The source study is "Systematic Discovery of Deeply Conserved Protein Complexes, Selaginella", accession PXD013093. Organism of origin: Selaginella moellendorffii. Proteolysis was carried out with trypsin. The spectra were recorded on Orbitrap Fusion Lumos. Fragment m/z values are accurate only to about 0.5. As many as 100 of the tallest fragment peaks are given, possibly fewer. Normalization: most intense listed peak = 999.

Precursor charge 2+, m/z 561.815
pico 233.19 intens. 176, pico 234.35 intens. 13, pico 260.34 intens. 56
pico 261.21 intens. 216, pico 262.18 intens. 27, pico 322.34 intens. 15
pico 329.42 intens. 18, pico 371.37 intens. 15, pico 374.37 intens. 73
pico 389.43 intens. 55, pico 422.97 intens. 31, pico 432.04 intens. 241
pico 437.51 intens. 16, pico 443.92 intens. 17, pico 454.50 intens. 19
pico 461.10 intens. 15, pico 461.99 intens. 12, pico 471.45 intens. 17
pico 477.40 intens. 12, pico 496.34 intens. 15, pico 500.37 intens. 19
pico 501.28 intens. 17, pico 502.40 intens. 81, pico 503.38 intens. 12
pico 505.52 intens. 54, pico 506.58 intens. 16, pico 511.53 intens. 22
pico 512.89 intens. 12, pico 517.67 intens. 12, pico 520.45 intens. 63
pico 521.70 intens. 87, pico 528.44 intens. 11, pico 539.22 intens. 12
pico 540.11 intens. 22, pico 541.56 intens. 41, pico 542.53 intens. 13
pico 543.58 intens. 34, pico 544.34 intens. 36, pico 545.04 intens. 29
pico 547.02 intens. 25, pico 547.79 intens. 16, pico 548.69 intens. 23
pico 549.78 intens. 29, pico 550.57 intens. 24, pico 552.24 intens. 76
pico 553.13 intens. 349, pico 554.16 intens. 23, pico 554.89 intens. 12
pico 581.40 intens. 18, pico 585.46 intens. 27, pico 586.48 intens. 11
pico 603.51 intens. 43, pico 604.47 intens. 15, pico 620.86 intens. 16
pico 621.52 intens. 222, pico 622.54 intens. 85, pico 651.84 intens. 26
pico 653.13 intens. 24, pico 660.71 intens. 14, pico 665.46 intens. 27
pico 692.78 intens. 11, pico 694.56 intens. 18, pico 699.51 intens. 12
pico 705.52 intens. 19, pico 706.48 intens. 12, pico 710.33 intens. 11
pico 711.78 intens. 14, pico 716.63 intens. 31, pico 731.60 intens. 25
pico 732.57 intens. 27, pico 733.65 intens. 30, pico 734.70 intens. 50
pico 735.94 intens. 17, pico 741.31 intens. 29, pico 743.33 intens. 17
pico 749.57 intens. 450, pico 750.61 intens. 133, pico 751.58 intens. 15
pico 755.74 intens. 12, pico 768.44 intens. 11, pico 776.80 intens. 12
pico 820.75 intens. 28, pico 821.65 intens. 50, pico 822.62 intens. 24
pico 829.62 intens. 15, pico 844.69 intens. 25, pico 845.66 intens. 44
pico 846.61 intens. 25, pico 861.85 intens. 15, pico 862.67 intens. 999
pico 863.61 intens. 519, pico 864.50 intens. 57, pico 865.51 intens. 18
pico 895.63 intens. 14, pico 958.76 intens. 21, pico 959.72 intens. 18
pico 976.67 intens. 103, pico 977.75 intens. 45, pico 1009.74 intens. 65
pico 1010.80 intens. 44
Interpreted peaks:
260.34  y2
389.43  y3
520.45  y4
621.52  y5
749.57  y6
862.67  y7
432.04  y7^2
1009.74  y8
505.52  y8^2
374.37  b3
734.70  b6
976.67  b8
731.60  y6-H2O
732.57  y6-NH3
844.69  y7-H2O
585.46  b5-H2O
716.63  b6-H2O
958.76  b8-H2O
233.19  a2
502.40  b4 or y4-H2O
553.13  prec-H2O^2
622.54  y5 iso1
750.61  y6 iso1
977.75  b8 iso1
1010.80  y8 iso1
Proposed peptide: LFIQTMEIK
Reliability: very strong
Monoisotopic mass: 1121.6155 Da
Bond coverage: 8 of 8
Neutral mass: 1121.615 Da
Residues whose order the peaks leave open: none